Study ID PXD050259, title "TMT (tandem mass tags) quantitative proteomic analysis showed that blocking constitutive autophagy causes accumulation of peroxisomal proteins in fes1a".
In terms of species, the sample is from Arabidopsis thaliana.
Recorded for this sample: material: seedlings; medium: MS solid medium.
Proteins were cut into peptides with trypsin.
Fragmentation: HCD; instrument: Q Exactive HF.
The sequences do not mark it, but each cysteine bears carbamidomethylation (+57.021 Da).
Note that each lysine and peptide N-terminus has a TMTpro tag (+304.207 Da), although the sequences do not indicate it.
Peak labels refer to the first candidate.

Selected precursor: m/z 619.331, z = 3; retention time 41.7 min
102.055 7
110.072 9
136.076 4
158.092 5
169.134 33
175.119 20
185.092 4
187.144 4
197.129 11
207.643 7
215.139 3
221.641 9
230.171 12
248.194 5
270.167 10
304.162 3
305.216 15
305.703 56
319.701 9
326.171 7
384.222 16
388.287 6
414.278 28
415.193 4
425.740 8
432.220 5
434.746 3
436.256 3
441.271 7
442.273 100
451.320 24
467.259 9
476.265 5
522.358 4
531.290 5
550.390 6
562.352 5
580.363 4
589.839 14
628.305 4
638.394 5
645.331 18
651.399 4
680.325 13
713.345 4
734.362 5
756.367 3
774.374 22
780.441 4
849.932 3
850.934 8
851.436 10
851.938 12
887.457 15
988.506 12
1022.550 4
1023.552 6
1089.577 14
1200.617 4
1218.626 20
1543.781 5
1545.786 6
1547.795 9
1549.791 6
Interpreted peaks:
* 102.055 = imm(E)
* 110.072 = imm(H)
* 158.092 = y1-NH3
* 169.134 = PV-CO internal
* 175.119 = y1
* 187.144 = TL-CO internal
* 197.129 = PV internal
* 215.139 = TL internal
* 221.641 = b1++
* 270.167 = b2++
* 304.162 = y2
* 305.216 = whole tag
* 319.701 = b3++
* 326.171 = PVE internal
* 384.222 = b4++
* 414.278 = a1
* 415.193 = y3-NH3
* 425.740 = b5-H2O++
* 432.220 = y3
* 434.746 = b5++
* 442.273 = b1
* 476.265 = b6-H2O++
* 531.290 = y4
* 628.305 = y5-NH3
* 638.394 = b3
* 645.331 = y5
* 756.367 = y6-H2O
* 774.374 = y6
* 887.457 = y7
* 988.506 = y8
ID: HPVETTLENVQER
How sure: high
Calculated mass: 1854.9760 Da
Share of listed intensity explained: 57%
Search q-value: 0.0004
Order not shown by the fragments: none